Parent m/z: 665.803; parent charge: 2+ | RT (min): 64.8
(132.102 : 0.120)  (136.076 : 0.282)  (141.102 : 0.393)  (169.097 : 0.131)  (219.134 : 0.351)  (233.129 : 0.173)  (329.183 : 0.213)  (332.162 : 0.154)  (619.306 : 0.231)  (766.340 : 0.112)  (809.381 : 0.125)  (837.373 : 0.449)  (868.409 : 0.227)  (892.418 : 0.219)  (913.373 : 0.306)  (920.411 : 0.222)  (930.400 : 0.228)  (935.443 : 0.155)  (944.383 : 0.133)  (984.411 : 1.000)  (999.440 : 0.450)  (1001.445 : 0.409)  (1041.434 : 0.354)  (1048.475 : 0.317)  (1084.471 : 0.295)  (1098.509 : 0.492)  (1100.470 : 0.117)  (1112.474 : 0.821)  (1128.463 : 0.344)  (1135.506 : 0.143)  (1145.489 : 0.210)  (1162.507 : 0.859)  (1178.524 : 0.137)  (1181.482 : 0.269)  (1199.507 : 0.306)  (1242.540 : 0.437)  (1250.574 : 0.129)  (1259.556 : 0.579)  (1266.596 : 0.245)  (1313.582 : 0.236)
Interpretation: APYMRSMM(ox)QSL, very strong, 98%
Mods: oxidation on M8
Formula: C55H91N15O17S3
Share of listed intensity explained: 75%
Cleavages seen: 9 of 10
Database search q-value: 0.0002
Neutral mass: 1329.591 Da
Matched peaks: 132.10 -> y1; 219.13 -> y2; 868.41 -> y7; 999.44 -> y8; 1162.51 -> y9; 1259.56 -> y10; 169.10 -> b2; 332.16 -> b3; 619.31 -> b5; 837.37 -> b7; 984.41 -> b8; 1112.47 -> b9; 1199.51 -> b10; 329.18 -> y3-H2O; 935.44 -> y8-CH4SO; 1098.51 -> y9-CH4SO; 1145.49 -> y9-NH3; 1242.54 -> y10-NH3; 920.41 -> b8-CH4SO; 1048.48 -> b9-CH4SO; 1135.51 -> b10-CH4SO; 1181.48 -> b10-H2O; 141.10 -> a2; 809.38 -> a7; 1084.47 -> a9; 766.34 -> internal-PYMRSM; 136.08 -> imm. Y

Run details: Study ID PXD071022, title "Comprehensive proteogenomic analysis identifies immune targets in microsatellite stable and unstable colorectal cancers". The sample originates from Homo sapiens. Recorded for this sample: material: primary tumor tissue (colon); clinical group: colorectal adenocarcinoma; extract: HLA class I peptides (W6/32 immunoprecipitation). No protease was used to prepare these peptides. Spectra were acquired on Orbitrap Ascend.